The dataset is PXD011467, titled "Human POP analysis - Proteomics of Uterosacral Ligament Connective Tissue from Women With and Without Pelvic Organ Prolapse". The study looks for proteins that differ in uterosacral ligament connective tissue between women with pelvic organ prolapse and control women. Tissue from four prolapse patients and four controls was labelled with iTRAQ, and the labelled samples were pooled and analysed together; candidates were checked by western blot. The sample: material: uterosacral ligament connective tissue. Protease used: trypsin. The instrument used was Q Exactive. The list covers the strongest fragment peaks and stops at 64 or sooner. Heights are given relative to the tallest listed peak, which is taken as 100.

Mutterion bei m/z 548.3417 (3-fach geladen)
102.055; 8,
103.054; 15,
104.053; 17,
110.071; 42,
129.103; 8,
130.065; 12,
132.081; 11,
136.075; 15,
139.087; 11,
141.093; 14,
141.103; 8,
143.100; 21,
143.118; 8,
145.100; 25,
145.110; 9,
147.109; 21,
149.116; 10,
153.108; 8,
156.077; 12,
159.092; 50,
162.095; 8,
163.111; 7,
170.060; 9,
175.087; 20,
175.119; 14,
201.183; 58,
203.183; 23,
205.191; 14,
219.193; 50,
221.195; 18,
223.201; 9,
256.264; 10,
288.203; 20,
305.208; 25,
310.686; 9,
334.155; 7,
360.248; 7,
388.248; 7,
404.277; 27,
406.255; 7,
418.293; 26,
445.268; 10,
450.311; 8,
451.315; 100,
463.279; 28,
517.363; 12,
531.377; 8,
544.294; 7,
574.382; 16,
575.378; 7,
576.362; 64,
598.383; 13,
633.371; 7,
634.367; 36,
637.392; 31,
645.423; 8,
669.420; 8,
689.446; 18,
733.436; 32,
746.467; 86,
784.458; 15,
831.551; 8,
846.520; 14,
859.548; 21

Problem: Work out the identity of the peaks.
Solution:
  451.315 y1
  637.392 y2
  784.458 y3
  406.255 b1
  463.279 b2
  576.362 b3
  689.446 b4
  746.467 b5
  859.548 b6
  310.686 y2-17^2+
  445.268 b2-18
  831.551 a6
  159.092 imm. W
  305.208 cleaved tag

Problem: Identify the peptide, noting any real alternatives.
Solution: (+304.21)-TGLLGIFWK(+304.21)
How sure: 0.99